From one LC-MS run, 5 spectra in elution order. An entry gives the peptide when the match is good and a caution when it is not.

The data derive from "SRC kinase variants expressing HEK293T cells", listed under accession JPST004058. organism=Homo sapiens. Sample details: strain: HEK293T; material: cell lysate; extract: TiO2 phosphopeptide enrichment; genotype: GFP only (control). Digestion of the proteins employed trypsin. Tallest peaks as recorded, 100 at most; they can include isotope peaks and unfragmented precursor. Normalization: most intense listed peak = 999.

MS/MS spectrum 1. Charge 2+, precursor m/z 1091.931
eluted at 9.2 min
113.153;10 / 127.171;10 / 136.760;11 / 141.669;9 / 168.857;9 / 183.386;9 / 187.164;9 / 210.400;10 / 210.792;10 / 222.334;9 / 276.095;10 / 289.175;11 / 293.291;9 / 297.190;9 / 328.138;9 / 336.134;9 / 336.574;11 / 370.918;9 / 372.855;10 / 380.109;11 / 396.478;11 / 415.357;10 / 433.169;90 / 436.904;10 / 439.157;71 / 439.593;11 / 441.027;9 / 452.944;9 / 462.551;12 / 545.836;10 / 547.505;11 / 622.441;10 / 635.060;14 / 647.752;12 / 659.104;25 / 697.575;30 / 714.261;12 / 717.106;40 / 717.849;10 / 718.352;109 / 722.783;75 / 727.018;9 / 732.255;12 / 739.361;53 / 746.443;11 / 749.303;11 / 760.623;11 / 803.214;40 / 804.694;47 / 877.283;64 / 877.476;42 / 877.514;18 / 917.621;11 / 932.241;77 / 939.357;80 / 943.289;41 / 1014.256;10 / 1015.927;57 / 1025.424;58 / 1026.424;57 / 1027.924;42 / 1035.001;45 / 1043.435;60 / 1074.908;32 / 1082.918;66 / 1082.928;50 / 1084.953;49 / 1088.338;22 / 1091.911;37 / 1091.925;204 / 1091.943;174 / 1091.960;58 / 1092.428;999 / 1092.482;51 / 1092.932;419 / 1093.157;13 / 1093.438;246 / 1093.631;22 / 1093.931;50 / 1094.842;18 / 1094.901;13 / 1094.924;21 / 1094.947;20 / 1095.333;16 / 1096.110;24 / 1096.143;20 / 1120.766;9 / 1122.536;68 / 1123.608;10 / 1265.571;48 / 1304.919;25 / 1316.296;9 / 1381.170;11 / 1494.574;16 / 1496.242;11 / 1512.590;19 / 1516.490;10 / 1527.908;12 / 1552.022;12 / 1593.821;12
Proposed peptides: {"SSGNSSS[+79.9663]SGSGSGSTSAGSSSPGAR": "20%", "S[+79.9663]SGNSSSSGSGSGSTSAGSSSPGAR": "10%", "SSGNSSSS[+79.9663]GSGSGSTSAGSSSPGAR": "10%", "SSGNSS[+79.9663]SSGSGSGSTSAGSSSPGAR": "5%"}
Same sequence; the site is what is uncertain.
Fragment matches (first sequence): 433.169 -> b5, 718.352 -> y8, 1082.918 -> prec-H2O^2, 1091.925 -> prec^2, 1265.571 -> y15

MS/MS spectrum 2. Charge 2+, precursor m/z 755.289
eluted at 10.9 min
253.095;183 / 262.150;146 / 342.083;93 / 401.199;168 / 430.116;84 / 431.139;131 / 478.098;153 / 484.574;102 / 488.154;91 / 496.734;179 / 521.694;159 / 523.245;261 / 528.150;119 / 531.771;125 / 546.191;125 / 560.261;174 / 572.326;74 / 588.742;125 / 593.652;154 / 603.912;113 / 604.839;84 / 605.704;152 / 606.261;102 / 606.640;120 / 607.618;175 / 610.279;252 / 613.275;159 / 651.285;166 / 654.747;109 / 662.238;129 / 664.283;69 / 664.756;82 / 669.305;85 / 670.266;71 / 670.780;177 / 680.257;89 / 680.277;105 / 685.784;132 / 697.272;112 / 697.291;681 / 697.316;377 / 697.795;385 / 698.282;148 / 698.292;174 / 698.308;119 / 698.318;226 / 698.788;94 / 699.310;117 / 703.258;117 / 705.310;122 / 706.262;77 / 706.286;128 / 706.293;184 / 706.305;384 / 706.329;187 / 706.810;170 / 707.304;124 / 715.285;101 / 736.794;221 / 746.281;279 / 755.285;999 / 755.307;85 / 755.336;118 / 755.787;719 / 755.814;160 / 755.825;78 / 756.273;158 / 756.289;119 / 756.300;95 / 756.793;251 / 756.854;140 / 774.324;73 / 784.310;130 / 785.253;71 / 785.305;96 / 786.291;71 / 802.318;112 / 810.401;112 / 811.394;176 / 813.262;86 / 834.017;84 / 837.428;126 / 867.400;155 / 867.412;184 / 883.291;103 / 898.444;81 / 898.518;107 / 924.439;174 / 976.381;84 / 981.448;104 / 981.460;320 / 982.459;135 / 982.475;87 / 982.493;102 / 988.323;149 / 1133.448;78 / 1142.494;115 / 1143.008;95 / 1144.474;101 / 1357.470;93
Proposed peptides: {"NSS[+79.9663]C[+57.0215]GGGISSSSSSR": "60%", "NS[+79.9663]SC[+57.0215]GGGISSSSSSR": "40%"}
Same sequence; the site is what is uncertain.
Fragment matches (first sequence): 262.150 -> y2, 431.139 -> b4-H3PO4, 488.154 -> b5-H3PO4, 523.245 -> y5, 610.279 -> y6, 654.747 -> y13^2, 680.277 -> y7-NH3, 697.316 -> y7, 706.293 -> prec-H3PO4^2, 715.285 -> b8-H3PO4, 746.281 -> prec-H2O^2, 755.285 -> prec^2, 755.787 -> prec^2 isotope, 802.318 -> b9-H3PO4, 810.401 -> y8, 813.262 -> b8, 867.412 -> y9, 924.439 -> y10, 976.381 -> b11-H3PO4, 981.460 -> y11, 982.459 -> y11 isotope

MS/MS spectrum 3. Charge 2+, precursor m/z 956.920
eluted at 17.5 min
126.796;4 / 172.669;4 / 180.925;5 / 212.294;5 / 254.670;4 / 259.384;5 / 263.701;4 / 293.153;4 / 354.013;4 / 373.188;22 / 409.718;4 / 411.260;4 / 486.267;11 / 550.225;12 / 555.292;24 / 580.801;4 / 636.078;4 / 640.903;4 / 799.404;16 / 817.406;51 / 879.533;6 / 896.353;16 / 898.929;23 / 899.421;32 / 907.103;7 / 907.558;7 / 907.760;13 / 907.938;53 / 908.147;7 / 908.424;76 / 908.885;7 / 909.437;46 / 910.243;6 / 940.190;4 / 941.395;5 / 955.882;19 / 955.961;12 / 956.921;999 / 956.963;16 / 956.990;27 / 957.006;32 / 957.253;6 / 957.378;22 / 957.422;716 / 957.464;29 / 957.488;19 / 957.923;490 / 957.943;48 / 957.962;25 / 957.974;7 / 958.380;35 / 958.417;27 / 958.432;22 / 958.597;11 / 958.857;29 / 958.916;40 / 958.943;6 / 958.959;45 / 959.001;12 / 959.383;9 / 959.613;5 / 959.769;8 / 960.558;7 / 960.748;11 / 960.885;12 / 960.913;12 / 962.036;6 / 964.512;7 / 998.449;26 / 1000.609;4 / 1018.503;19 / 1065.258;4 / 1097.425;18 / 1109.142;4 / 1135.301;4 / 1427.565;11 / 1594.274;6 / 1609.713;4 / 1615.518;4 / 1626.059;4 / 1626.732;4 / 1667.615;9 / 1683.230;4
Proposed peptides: {"RSELS[+79.9663]QDAEPAGSQETK": "90%"}
Fragment matches: 373.188 -> b3, 486.267 -> b4, 555.292 -> b5-H3PO4, 799.404 -> y8-H2O, 817.406 -> y8, 896.353 -> b7, 907.938 -> prec-H3PO4^2, 956.921 -> prec^2, 998.449 -> b9-H3PO4, 1427.565 -> y13

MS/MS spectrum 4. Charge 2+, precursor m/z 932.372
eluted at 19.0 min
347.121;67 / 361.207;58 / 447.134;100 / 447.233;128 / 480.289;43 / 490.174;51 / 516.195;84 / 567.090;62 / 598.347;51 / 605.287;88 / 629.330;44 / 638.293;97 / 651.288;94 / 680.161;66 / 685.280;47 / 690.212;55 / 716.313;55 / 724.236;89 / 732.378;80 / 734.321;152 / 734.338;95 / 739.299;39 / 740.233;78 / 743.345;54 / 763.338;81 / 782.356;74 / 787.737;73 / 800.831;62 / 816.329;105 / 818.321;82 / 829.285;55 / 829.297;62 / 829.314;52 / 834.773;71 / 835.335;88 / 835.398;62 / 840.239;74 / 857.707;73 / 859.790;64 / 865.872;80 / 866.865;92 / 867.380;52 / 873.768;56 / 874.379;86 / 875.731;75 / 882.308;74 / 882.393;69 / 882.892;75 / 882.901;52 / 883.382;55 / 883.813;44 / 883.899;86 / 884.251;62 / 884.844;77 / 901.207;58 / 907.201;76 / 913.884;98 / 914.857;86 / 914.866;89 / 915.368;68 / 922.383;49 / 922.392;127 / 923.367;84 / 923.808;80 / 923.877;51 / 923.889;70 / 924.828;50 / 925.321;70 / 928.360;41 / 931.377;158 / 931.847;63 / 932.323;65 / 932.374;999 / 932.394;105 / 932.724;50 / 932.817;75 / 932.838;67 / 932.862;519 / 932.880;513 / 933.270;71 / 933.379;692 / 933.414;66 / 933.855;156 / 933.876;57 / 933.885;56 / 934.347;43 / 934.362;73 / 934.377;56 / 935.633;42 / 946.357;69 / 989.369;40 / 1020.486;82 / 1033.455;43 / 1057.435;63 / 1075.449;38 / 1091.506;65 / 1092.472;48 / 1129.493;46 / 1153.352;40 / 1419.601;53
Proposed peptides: {"ESTESSNTT[+79.9663]IEDEDVK": "30%", "ESTES[+79.9663]SNTTIEDEDVK": "25%", "ESTESSNT[+79.9663]TIEDEDVK": "20%", "EST[+79.9663]ESSNTTIEDEDVK": "5%"}
Same sequence; the site is what is uncertain.
Fragment matches (first sequence): 361.207 -> y3, 516.195 -> b5-H2O, 605.287 -> y5, 716.313 -> y6-H2O, 734.321 -> y6, 818.321 -> b8-H2O, 883.382 -> prec-H3PO4^2, 923.367 -> prec-H2O^2, 932.374 -> prec^2

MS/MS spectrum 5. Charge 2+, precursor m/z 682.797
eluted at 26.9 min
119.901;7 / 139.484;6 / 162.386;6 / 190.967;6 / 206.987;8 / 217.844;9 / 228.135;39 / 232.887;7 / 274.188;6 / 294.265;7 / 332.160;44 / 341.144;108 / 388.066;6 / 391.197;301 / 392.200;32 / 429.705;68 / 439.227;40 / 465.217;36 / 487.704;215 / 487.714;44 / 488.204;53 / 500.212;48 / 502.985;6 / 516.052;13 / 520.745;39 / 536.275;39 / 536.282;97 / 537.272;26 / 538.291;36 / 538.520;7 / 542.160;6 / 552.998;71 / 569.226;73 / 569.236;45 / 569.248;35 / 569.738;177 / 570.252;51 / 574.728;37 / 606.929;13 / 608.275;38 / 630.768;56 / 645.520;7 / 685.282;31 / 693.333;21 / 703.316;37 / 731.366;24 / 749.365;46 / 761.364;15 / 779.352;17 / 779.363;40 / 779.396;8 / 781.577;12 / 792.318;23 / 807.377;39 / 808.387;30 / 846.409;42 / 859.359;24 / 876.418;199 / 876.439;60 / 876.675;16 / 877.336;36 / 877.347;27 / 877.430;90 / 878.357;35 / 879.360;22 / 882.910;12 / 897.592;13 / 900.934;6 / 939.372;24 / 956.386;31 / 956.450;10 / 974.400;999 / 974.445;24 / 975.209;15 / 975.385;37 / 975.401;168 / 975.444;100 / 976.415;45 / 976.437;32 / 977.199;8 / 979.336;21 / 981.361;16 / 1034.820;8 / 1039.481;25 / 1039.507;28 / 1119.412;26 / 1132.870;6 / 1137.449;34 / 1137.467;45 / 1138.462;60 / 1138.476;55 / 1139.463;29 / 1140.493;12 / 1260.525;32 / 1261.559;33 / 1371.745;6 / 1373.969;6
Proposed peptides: {"NLYPSSS[+79.9663]PYTR": "75%", "NLYPSS[+79.9663]SPYTR": "15%", "NLYPS[+79.9663]SSPYTR": "10%"}
Same sequence; the site is what is uncertain.
Fragment matches (first sequence): 228.135 -> b2, 391.197 -> b3, 392.200 -> b3 isotope, 439.227 -> y3, 487.704 -> y8^2, 488.204 -> y8^2 isotope, 536.282 -> y4, 569.236 -> y9^2, 779.363 -> y7-H3PO4, 876.418 -> y8-H3PO4, 877.347 -> y7, 956.386 -> y8-H2O, 974.400 -> y8, 1039.481 -> y9-H3PO4, 1137.467 -> y9, 1138.462 -> y9 isotope, 1138.476 -> y9 isotope, 1139.463 -> y9 2nd isotope